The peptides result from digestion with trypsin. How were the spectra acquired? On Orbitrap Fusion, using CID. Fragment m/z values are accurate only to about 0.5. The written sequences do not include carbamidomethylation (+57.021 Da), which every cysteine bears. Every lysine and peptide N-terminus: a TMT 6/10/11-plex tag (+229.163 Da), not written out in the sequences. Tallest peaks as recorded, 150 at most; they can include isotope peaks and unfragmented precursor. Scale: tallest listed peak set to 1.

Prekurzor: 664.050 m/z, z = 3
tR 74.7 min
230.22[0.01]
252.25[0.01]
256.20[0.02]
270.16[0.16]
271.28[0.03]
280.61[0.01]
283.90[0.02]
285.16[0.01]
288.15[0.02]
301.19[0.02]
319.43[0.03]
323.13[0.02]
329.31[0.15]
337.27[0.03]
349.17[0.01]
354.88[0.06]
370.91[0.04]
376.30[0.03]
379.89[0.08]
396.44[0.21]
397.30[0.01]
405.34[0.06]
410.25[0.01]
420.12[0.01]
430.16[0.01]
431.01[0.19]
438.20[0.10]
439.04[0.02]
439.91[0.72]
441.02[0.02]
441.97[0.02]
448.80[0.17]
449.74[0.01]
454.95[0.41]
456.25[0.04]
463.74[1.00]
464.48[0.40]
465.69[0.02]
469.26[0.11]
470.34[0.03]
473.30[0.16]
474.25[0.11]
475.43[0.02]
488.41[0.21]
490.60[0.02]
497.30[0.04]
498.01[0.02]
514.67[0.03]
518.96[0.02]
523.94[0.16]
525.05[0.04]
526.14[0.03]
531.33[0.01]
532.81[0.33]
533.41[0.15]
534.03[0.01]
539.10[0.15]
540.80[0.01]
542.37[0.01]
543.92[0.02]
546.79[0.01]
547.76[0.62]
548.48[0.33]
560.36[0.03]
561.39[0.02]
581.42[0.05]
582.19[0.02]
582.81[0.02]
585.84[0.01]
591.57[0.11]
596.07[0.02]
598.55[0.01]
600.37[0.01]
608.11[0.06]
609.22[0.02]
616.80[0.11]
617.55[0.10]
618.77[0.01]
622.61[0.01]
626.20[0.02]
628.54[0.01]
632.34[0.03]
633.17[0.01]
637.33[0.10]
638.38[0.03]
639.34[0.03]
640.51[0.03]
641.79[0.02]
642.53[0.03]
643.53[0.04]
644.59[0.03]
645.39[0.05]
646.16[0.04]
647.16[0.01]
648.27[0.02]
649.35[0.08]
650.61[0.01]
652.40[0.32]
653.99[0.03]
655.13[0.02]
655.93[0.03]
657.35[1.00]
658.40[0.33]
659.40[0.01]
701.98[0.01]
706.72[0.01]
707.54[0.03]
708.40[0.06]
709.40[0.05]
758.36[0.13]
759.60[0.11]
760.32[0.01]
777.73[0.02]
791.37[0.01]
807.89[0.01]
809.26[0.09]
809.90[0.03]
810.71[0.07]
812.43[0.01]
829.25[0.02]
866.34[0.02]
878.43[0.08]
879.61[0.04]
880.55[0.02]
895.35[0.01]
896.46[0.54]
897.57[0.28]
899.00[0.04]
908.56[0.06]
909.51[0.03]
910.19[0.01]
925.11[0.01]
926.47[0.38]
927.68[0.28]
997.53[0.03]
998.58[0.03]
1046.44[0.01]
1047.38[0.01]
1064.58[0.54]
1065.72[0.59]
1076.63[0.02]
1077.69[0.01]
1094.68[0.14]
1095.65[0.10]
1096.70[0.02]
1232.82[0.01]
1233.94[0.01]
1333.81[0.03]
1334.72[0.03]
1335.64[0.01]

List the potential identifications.
APAPAATSPAPATPSPK
Match confidence: high, 99%

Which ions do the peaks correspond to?
657.35 y4 | 463.74 y7^2 | 439.91 b8-H2O^2 | 547.76 y9^2 | 896.46 b8 | 1064.58 b10 | 926.47 y7 | 532.81 b10^2 | 658.40 y4 M+1 | 897.57 b8 M+1 | 488.41 b9-H2O^2 | 448.80 b8^2 | 473.30 y2 | 523.94 b10-H2O^2 | 329.31 y4^2 | 1094.68 y9 | 758.36 y5 | 469.26 b3 | 591.57 y10^2 | 616.80 b12^2 | 1095.65 y9 M+1 | 637.33 b5 | 878.43 b8-H2O | 708.40 b6 | 908.56 y7-H2O | 581.42 b11^2 | 879.61 b8-H2O M+1 | 456.25 y2-NH3 | 497.30 b9^2 | 638.38 b5 M+1 | 470.34 b3 M+1 | 376.30 y1 | 560.36 y3 | 997.53 y8 | 1333.81 b13 | 1076.63 y9-H2O | 301.19 b1 | 1077.69 y9-H2O M+1

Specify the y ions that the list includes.
y1, y2, y3, y4, y5, y7, y8, y9 and y10.

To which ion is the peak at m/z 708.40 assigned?
m/z 708.40 is b6: the first 6 residues (APAPAA), charge 1+.

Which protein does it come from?
C2H2-type domain-containing protein (PAPYR_4384, A0ABQ8UMF1), residues 247 to 263.

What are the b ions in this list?
b1, b3, b5, b6, b8, b9, b10, b11, b12 and b13.